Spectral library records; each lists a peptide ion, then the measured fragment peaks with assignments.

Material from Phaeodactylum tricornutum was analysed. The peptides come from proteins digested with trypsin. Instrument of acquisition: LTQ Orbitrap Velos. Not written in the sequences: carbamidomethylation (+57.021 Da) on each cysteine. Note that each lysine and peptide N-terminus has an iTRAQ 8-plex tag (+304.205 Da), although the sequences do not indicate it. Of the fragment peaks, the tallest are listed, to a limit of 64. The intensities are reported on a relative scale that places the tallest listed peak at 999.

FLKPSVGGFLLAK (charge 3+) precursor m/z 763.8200
139.086 53
141.094 66
143.101 79
145.108 91
147.109 75
149.117 36
159.104 35
163.111 36
201.183 294
203.183 109
205.190 69
219.194 343
221.194 134
223.200 107
288.203 210
305.209 193 tag ion
424.285 42 a(1)
451.315 287 y(1)
452.278 234 b(1)
485.339 54
491.309 83
498.830 51
499.333 460 b(3)++
522.352 281 y(2)
565.362 142 b(2)
579.372 49
591.376 88 b(5)++
626.910 51
635.436 186 y(3)
640.911 141 b(6)++
646.889 37 y(10)++
666.407 112
669.420 49 b(7)++
693.460 78
697.932 81 b(8)++
700.398 999
738.922 51
748.521 101 y(4)
757.474 98
757.966 66
771.464 221 b(9)++
779.482 58
795.470 140
828.006 272 b(10)++
852.012 58
863.043 76 y(11)++
884.554 97 b(11)++
885.051 119 b(11)++ isotope
916.531 100
919.590 65 y(12)++
920.073 119 b(12)++
952.610 42 y(6)
966.062 60
992.630 40
993.122 408
997.657 106 b(3)
1009.629 155 y(7)
1030.583 95
1035.625 45
1036.134 97
1064.670 34
1072.173 62
1073.183 97
1292.782 322 y(10)
How sure: 99%

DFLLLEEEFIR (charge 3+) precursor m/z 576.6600
102.055 58 Imm-E
145.878 17
175.119 127 y(1)
199.180 27 int. LL-CO
215.139 48 int. LE-CO
219.194 27
227.176 59 int. LL
241.081 35 int. EE-H2O
243.134 116 int. LE
255.086 22
259.092 70 int. EE
284.157 22
288.203 68 y(2)
305.210 55 tag ion
313.114 16
324.118 17
340.698 121
357.815 17
370.130 22
392.292 57
397.240 113
403.195 18 y(6)-NH3++
409.291 28
410.305 559
420.237 141 b(1)
435.271 133 y(3)
451.312 63
453.783 49
468.244 70 y(7)++
517.183 20
518.304 32
524.792 34 y(8)++
551.603 16
556.952 17
559.356 168
564.312 207 y(4)
566.307 35
567.305 510 b(2)
652.393 39 a(3)
665.436 22
679.390 71
680.389 999 b(3)
693.356 498 y(5)
720.878 21
721.365 24
765.481 26 a(4)
792.475 60
793.473 809 b(4)
804.386 66 y(6)-H2O
805.400 30
820.804 17
822.163 27
822.399 894 y(6)
899.456 18
906.552 142 b(5)
917.474 25 y(7)-H2O
935.483 679 y(7)
987.081 22
1035.601 57 b(6)
1048.566 202 y(8)
1191.410 18
1293.681 24 b(8)
1294.699 30
1487.097 18
How sure: 90%

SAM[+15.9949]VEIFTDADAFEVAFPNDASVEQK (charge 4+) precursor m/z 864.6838
221.194 87
229.117 130 int. VE
277.119 169 int. FE
305.211 100 tag ion
305.660 120
327.129 185 int. PND
355.193 109
364.150 86 int. FTD
376.189 89 int. FEV
398.170 142
403.146 173 int. TDAD
419.717 333
447.223 100 int. AFEV
451.316 436 y(1)
474.186 89
476.258 245
485.196 84 int. PNDAS
549.795 154
550.213 216
550.290 126
562.346 116 y(2)-NH3
579.373 403 y(2)
600.316 263
610.312 221 b(3)
621.255 109
637.333 82 y(9)-H2O++
646.342 975 y(9)++
648.821 109
657.828 127
693.354 227
698.440 162
708.417 544 y(3)
709.388 142 b(4)
713.307 80
719.876 589 y(10)++
741.854 107
742.356 144
743.483 97
750.862 293
755.397 95 y(11)++
777.875 81
786.381 352
804.932 90 y(12)++
807.484 181 y(4)
827.456 81
838.423 681 b(5)
859.916 147
894.516 297 y(5)
924.436 79
924.933 118
950.508 81
951.510 999 b(6)
965.562 183 y(6)
1080.574 86 y(7)
1098.576 411 b(7)
1194.631 85 y(8)
1199.627 110 b(8)
1291.674 829 y(9)
1314.664 98 b(9)
1385.693 78 b(10)
1438.743 141 y(10)
1500.715 82 b(11)
1509.783 82 y(11)
1571.754 143 b(12)
How sure: 99%

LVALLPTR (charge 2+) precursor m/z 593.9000
126.635 22
136.076 55
143.102 27
145.109 48
147.109 34
149.115 33
160.766 26
161.112 29
173.074 92
175.118 84 y(1)
219.194 72
221.195 28
255.087 48
257.093 105
259.093 999
279.840 23
305.209 91 tag ion
316.115 143
322.188 133
342.061 23
356.191 44 y(3)-NH3
373.225 46 y(3)
415.962 26
418.293 293 b(1)
426.300 32
443.414 24
445.158 116
451.313 153
494.232 77
517.362 129 b(2)
554.648 60
554.978 61
592.219 60
652.358 42
670.430 108 y(6)
701.475 43 b(4)
707.034 24
707.443 34
740.373 114
741.371 116
755.393 24
769.491 269 y(7)
797.484 24
814.568 93 b(5)
870.417 95
871.610 37
882.577 362
926.438 267
927.440 553
931.510 26
932.517 39
960.456 26
964.579 40
966.597 34
968.609 64
969.597 34
996.425 30
1013.460 70
1040.673 36
1042.700 44
1044.690 41
1050.516 23
1089.647 25
1396.810 22
How sure: 90%

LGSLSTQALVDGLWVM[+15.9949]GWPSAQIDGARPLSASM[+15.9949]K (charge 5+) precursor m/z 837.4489
159.092 207 Imm-W
219.194 41
305.212 39 tag ion
363.150 30
372.732 35
381.737 31
384.187 32 int. PSAQ
391.143 44 int. M[+15.9949]GW
414.249 69
418.294 75 b(1)
423.255 82
440.773 39
451.317 41 y(1)
462.216 37
472.221 43 int. DGLW
487.284 92
490.214 40 int. WVM[+15.9949]G
496.289 104
522.801 34
531.807 556
571.283 50
588.350 188
637.882 141
648.293 52
650.351 235 y(16)+++
669.380 84 y(10)++
675.432 98 b(4)
676.295 48
723.908 102
726.892 205 y(11)++
744.446 33 b(5)-H2O
762.465 72 b(5)
780.451 50
783.436 108 y(12)++
814.086 58
847.468 69 y(13)++
863.505 46 b(6)
873.492 60
875.445 41 y(21)+++
875.783 73 y(21)+++ isotope
882.985 41 y(14)++
883.475 60
926.492 49 y(15)++
926.998 70 y(15)++ isotope
943.024 130 y(16)-CH4SO++
961.419 39
966.020 45 y(16)-H2O++
971.164 33
974.555 36 b(7)-NH3
975.024 999 y(16)++
991.568 67 b(7)
1062.610 222 b(8)
1068.066 40 y(17)++
1068.571 64 y(17)++ isotope
1096.575 142 y(18)++
1138.588 63
1170.092 127 y(19)++
1170.593 208 y(19)++ isotope
1175.690 91 b(9)
1219.622 60 y(20)++
1274.751 40 b(10)
1313.176 55
1559.892 46 b(13)
1560.869 33
How sure: 99%